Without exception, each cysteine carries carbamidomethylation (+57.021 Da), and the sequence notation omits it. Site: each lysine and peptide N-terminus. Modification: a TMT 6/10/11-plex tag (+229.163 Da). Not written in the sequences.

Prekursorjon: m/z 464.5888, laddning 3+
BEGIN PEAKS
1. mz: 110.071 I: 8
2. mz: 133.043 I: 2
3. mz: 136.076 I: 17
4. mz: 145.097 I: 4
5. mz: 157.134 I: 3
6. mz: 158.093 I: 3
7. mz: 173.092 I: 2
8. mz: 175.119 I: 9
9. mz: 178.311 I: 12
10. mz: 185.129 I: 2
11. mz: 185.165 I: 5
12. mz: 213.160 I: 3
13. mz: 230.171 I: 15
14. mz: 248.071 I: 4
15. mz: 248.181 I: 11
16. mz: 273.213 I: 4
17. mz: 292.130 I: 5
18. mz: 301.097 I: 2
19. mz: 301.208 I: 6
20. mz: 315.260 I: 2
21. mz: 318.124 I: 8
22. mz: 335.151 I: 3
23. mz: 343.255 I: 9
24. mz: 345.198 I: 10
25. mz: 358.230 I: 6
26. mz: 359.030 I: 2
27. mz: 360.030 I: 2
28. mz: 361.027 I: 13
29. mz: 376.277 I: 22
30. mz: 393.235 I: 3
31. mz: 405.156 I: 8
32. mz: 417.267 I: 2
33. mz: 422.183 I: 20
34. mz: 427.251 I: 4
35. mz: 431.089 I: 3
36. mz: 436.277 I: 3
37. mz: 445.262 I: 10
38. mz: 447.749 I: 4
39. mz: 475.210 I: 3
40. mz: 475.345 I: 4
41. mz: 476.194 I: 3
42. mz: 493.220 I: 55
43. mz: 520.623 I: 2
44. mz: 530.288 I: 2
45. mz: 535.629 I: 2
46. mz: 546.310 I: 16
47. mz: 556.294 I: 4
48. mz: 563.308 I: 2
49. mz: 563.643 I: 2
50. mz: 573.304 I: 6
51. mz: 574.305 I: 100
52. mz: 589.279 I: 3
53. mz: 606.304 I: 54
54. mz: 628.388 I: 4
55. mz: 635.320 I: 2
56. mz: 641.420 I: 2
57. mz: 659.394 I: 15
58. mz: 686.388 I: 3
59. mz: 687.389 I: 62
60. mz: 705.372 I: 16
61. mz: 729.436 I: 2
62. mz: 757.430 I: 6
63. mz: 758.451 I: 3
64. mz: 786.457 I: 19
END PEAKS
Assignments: {"b4+": 574.31, "b5+": 687.39, "y4+": 493.22, "y5+": 606.30, "y3+": 422.18, "b6+": 786.46, "a4+": 546.31, "y6+": 705.37, "intact tag": 230.17, "a5+": 659.39, "b3+": 445.26, "y1+": 175.12, "y2-NH3+": 318.12, "y3-NH3+": 405.16, "b2+": 358.23, "int. IV-CO": 185.17, "b3-H2O+": 427.25, "int. SC": 248.07, "b4-H2O+": 556.29, "y1-NH3+": 158.09, "int. LA-CO": 157.13, "y4-H2O+": 475.21, "y2+": 335.15, "y4-NH3+": 476.19, "y5-NH3+": 589.28, "int. IV": 213.16, "C(cam) immonium": 133.04, "int. LA": 185.13, "a3+": 417.27}
Assignment: GASEIVLASCR
Confidence: 0.99
Precursor error: +0.3 ppm; Matched intensity: 71%

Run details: The sample is from Arabidopsis thaliana. The protease here was trypsin. Measured on Orbitrap Fusion Lumos (HCD).